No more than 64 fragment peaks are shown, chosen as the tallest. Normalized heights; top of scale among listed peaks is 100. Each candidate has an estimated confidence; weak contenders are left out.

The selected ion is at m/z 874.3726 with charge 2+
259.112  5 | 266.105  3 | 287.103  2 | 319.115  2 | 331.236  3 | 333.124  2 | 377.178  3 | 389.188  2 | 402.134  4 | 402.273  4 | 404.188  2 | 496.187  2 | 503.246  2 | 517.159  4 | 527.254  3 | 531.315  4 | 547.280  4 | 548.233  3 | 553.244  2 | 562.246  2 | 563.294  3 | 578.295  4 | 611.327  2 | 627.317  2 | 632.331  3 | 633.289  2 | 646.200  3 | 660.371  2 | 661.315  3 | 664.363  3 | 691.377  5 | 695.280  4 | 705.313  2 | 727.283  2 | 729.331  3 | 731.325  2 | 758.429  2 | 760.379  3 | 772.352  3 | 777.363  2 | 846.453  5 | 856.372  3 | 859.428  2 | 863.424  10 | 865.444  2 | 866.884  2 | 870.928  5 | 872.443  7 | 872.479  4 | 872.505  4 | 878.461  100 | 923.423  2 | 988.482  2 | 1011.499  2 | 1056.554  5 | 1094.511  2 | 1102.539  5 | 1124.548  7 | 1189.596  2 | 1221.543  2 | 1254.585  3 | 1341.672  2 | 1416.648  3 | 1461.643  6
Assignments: 259.112 = a2, 287.103 = b2, 331.236 = y3, 402.134 = b3, 402.273 = y4, 517.159 = b4, 531.315 = y5, 646.200 = b5, 731.325 = y13^2, 758.429 = y7, 988.482 = y9, 1102.539 = y10, 1461.643 = y13
Candidate: (+26.02)-EMDDENDDQVEALAK
Match confidence: fairly high
PTMs: an acetaldehyde adduct on the N-terminus | Monoisotopic mass: 1746.7254 Da | Bonds covered: 9 of 14 | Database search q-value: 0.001

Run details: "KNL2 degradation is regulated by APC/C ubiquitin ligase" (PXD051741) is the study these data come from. The sample comes from Arabidopsis thaliana. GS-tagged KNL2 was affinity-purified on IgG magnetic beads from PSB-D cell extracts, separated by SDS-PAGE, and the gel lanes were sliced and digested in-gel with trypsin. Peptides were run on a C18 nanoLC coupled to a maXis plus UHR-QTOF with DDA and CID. Sample conditions: extract: IgG bead affinity purification, in-gel tryptic digest. Peptides were produced with trypsin as the protease. Acquisition was done on maXis.